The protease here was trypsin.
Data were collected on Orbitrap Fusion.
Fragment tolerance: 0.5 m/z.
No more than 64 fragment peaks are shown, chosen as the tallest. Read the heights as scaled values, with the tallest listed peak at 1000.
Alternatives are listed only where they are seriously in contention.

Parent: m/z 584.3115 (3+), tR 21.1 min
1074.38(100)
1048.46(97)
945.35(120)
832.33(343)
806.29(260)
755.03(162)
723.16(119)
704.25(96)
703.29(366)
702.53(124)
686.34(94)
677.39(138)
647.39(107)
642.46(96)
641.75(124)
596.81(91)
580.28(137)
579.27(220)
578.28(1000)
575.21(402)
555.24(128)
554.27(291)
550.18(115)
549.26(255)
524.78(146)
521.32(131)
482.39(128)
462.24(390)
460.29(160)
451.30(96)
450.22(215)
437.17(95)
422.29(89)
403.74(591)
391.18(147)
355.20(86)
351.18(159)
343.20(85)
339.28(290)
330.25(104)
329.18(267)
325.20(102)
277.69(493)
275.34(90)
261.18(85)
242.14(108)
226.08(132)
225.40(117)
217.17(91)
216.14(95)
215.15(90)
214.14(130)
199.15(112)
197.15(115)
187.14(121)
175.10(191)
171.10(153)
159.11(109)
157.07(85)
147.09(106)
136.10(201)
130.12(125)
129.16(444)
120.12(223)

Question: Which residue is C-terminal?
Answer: Arginine, symbol R.

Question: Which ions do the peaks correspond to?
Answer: 578.28 precursor-H2O³⁺, 403.74 b7²⁺, 129.16 a1, 575.21 y5, 462.24 y4, 703.29 y6, 832.33 y7, 339.28 b6²⁺, 549.26 b5, 450.22 b4, 175.10 y1, 460.29 b8²⁺, 351.18 b3, 391.18 y3, 524.78 b9²⁺, 677.39 b6, 521.32 a5, 214.14 b2, 550.18 b5 isotope, 1048.46 b9, 704.25 y6 isotope, 686.34 y6-NH3, 275.34 b5²⁺, 157.07 y1-H2O

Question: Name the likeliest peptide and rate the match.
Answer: RGHVVQELEQLASER, 99%

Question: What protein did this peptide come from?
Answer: Nucleolar protein 16 (CG11563, Q8MZ24, Drosophila melanogaster), residues 108 to 122 (other genes whose proteins hold it: 1).